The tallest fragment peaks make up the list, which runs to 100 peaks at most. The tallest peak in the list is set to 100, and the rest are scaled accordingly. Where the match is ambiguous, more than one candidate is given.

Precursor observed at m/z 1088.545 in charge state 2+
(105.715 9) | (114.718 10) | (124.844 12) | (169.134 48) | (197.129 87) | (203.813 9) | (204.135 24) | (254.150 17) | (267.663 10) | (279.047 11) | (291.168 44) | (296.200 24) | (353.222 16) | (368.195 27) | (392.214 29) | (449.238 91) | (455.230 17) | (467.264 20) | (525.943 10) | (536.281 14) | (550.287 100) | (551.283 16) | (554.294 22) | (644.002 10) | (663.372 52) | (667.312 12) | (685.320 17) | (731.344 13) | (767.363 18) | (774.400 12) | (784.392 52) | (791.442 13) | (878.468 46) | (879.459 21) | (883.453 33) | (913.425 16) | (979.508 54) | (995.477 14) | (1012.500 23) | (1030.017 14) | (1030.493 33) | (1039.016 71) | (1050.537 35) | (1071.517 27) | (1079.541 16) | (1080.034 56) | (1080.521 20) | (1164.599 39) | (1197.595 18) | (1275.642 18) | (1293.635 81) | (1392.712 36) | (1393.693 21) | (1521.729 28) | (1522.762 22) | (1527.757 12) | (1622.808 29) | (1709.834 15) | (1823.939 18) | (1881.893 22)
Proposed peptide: VPVGNSTEVENATSQLTGTSGK (0.99)
PTMs: none | Bonds covered: 20 of 21 | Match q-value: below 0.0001 | Taxon: Saccharomyces cerevisiae | Order taken from the database: G21-K22
Peaks accounted for:
mz,ion
204.135,y2
291.168,y3
392.214,y4
449.238,y5
550.287,y6
663.372,y7
791.442,y8
878.468,y9
979.508,y10
1050.537,y11
1164.599,y12
1293.635,y13
1392.712,y14
1521.729,y15
1622.808,y16
1709.834,y17
1039.016,y21^2
197.129,b2
296.200,b3
353.222,b4
467.264,b5
554.294,b6
784.392,b8
883.453,b9
1012.500,b10
1197.595,b12
774.400,y8-NH3
1275.642,y13-H2O
1030.017,y21-H2O^2
1030.493,y21-NH3^2
536.281,b6-H2O
767.363,b8-NH3
995.477,b10-NH3
169.134,a2
1079.541,prec-H2O^2
1080.034,prec-NH3^2
254.150,int(PVG)
368.195,int(PVGN)
455.230,int(PVGNS)

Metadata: Source organism: Saccharomyces cerevisiae. The sample was digested using trypsin. The fragments were produced by HCD.